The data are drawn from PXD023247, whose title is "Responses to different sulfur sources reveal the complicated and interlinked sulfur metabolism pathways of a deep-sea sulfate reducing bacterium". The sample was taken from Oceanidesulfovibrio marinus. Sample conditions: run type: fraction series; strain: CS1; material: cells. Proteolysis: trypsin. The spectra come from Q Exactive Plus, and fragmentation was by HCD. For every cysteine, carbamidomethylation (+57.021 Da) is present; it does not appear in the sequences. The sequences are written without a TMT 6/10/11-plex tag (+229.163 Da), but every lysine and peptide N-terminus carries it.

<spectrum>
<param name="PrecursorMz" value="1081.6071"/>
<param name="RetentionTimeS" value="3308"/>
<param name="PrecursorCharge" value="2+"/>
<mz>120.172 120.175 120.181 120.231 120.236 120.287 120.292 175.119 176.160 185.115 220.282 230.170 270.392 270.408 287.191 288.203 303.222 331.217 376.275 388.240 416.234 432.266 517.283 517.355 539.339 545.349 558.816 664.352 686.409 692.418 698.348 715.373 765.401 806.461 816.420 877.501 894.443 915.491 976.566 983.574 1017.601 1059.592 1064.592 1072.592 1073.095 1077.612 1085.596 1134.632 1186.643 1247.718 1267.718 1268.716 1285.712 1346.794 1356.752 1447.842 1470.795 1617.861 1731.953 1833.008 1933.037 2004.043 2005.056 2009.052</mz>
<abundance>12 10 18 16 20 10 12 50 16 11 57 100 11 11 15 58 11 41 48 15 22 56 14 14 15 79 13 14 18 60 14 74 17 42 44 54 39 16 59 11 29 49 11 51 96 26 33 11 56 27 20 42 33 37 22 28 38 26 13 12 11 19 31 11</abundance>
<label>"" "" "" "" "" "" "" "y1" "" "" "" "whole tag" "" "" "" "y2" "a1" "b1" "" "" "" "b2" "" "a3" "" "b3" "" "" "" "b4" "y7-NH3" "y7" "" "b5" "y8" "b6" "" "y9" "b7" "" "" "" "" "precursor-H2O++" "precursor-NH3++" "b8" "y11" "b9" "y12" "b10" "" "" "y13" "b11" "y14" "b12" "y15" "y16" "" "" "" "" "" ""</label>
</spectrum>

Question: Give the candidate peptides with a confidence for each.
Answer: TTLFNAVTGLVTPSGGEIR
P(correct): 0.99
Likely also present: GETFTEPELLEFYK (2+), giving y1 376.275, b2 416.234, b3 517.283, y2 539.339, b4 664.352, y3 686.409, b5 765.401, b6 894.443, y8 1267.718